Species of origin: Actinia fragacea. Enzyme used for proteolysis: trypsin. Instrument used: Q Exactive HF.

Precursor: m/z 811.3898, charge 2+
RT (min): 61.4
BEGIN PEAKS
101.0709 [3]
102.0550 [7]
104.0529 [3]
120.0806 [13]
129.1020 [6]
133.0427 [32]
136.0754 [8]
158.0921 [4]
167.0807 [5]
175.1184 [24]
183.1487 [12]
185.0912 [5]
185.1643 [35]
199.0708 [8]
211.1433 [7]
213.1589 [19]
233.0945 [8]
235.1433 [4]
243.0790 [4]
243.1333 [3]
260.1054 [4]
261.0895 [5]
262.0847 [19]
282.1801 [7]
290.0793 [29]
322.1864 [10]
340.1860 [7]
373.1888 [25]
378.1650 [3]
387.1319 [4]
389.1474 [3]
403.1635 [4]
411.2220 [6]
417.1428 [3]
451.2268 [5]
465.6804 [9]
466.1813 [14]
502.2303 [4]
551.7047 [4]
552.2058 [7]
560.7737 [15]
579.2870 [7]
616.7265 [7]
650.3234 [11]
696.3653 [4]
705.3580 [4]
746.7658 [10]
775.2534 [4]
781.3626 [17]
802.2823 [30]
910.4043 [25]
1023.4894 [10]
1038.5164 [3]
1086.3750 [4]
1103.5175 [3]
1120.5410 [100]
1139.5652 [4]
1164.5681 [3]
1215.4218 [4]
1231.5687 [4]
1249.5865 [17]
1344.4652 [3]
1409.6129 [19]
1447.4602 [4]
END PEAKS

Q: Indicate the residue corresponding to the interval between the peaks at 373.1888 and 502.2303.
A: That is a gap of 129.0415, so it matches glutamate (E) (residue mass 129.0426).

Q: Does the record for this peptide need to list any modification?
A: Yes; carbamidomethylation on C3.

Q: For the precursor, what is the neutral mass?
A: By the relation M = (m/z − 1.00728) × 2, M is 1620.765 Da.

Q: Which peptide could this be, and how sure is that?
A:
- LVC(cam)EPIEMAQEFR [0.99]

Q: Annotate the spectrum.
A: [(175.12, "y1"), (322.19, "y2"), (451.23, "y3"), (579.29, "y4"), (650.32, "y5"), (781.36, "y6"), (910.40, "y7"), (1023.49, "y8"), (1120.54, "y9"), (560.77, "y9++"), (1249.59, "y10"), (1409.61, "y11"), (213.16, "b2"), (373.19, "b3"), (502.23, "b4"), (158.09, "y1-NH3"), (1103.52, "y9-NH3"), (1231.57, "y10-H2O"), (185.16, "a2"), (183.15, "int. PI-CO"), (211.14, "int. PI"), (233.09, "int. EM-CO"), (243.08, "int. EM-H2O"), (243.13, "int. IE"), (260.11, "int. VC(cam)"), (261.09, "int. EM"), (262.08, "int. C(cam)E-CO"), (290.08, "int. C(cam)E"), (340.19, "int. EPI"), (387.13, "int. C(cam)EP"), (389.15, "int. VC(cam)E"), (101.07, "imm Q"), (102.06, "imm E"), (104.05, "imm M"), (120.08, "imm F"), (133.04, "imm C(cam)")]

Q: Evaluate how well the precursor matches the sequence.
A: The calculated m/z is 811.3893, so the error is +0.6 ppm.